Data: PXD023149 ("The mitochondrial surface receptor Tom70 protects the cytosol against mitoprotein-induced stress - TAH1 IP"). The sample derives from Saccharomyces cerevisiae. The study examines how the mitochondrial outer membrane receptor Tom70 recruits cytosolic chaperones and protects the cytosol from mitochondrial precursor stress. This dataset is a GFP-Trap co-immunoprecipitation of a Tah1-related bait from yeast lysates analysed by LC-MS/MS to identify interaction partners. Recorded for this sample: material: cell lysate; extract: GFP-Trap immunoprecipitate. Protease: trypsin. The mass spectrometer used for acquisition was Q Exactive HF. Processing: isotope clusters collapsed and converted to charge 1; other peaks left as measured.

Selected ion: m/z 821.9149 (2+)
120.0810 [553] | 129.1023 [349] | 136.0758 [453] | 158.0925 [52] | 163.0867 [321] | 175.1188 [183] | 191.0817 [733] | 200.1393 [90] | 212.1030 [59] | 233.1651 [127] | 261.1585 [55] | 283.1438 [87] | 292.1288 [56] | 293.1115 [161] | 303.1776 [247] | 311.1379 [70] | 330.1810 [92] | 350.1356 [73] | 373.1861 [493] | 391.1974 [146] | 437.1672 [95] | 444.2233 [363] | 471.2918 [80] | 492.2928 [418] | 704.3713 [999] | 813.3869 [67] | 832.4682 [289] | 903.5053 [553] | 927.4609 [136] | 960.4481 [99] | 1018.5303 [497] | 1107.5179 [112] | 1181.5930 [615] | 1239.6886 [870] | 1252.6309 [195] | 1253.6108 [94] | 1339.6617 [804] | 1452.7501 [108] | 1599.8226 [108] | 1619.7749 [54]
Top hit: (+43.01)-FISAYDAKPDFVAR
Chance of being right: 0.90
Mods: carbamylation on the N-terminus | Chemical formula: C76H111N19O22 | Calculated mass: 1641.8151 Da | Cleavages seen: 10 of 13 | Source protein: Galactokinase (GAL1, P04385) | Protein positions: 36-49 | Protein's organism: Saccharomyces cerevisiae | Observed mass: 1641.815 Da | Order taken from the database: P9-D10, F11-A13
Fragment assignments:
120.0810 [553] "F immonium" | 129.1023 [349] "?" | 136.0758 [453] "Y immonium" | 158.0925 [52] "y1-NH3" | 163.0867 [321] "a1" | 175.1188 [183] "y1" | 191.0817 [733] "b1" | 200.1393 [90] "int AK" | 212.1030 [59] "?" | 233.1651 [127] "?" | 261.1585 [55] "?" | 283.1438 [87] "?" | 292.1288 [56] "?" | 293.1115 [161] "?" | 303.1776 [247] "?" | 311.1379 [70] "?" | 330.1810 [92] "?" | 350.1356 [73] "int AYD" | 373.1861 [493] "b3-H2O" | 391.1974 [146] "b3" | 437.1672 [95] "int SAYD" | 444.2233 [363] "b4-H2O" | 471.2918 [80] "?" | 492.2928 [418] "y4" | 704.3713 [999] "y6" | 813.3869 [67] "?" | 832.4682 [289] "y7" | 903.5053 [553] "y8" | 927.4609 [136] "?" | 960.4481 [99] "?" | 1018.5303 [497] "y9" | 1107.5179 [112] "?" | 1181.5930 [615] "y10" | 1239.6886 [870] "?" | 1252.6309 [195] "y11" | 1253.6108 [94] "?" | 1339.6617 [804] "y12" | 1452.7501 [108] "y13" | 1599.8226 [108] "?" | 1619.7749 [54] "?"